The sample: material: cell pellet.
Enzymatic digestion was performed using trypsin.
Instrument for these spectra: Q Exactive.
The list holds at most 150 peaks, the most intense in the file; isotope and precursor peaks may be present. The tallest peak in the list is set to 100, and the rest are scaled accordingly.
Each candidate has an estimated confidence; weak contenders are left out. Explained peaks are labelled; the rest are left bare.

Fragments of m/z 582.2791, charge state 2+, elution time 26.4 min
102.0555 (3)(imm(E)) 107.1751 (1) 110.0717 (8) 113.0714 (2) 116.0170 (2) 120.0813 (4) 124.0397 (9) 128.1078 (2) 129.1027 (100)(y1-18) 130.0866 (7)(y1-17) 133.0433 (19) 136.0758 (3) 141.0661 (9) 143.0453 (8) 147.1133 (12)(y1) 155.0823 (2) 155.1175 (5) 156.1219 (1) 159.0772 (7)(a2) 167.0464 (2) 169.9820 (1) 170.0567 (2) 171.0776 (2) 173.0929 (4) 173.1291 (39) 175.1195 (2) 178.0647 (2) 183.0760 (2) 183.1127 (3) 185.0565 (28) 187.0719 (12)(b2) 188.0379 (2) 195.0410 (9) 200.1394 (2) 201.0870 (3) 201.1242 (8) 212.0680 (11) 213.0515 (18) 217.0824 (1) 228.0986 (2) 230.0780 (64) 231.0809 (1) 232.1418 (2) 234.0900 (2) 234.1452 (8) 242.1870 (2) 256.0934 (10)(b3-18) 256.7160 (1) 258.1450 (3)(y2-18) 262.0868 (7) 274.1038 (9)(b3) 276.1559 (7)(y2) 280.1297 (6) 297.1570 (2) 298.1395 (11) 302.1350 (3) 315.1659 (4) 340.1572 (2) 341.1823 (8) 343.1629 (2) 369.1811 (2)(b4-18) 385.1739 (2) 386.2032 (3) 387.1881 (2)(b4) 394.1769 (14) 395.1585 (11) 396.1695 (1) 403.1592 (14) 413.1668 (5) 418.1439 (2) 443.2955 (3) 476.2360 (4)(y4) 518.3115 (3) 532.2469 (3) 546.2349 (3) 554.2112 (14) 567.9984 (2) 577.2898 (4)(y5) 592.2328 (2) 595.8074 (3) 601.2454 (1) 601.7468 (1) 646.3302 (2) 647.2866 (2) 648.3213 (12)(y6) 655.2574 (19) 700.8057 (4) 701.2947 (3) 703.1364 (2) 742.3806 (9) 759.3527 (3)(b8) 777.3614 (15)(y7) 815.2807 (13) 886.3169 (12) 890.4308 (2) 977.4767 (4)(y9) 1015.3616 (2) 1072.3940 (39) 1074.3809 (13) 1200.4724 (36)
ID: ADSLEATAEEK (prob. 90%)
Theoretical neutral mass: 1162.5354 Da
Precursor error: +7.1 ppm
Cleavages seen: 9 of 10
Source protein: Calcium/sodium antiporter (FUT82_07185, A0A0B7GS60)
Likely interfering peptide: DNISIKGEAC(+57.02)TC(+57.02)C(+57.02)SK, charge 3, m/z 581.59; its peaks: b2 230.0780, y2 234.1452, b3 343.1629, y3 394.1769, y4 554.2112, y5 655.2574, y6 815.2807, y7 886.3169, y8 1015.3616, y9 1072.3940